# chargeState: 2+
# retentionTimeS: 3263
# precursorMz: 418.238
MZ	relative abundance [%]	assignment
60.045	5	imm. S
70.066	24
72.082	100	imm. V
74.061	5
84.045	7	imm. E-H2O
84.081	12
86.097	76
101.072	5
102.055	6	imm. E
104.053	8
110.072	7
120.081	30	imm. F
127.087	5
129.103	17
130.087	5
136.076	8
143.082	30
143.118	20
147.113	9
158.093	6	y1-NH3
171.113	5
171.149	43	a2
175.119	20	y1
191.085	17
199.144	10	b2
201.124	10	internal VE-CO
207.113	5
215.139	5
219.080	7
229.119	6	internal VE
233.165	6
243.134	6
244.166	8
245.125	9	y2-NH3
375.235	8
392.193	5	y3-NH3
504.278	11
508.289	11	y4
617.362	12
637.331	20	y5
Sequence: VVEVFSR - 60% / IDVVFSR - 30%

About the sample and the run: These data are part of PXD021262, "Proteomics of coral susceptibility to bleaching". Recorded for this sample: organism: Montipora capitata; material: coral tissue and skeletal matrix. The proteins were cleaved with trypsin. Acquired on Q Exactive with HCD.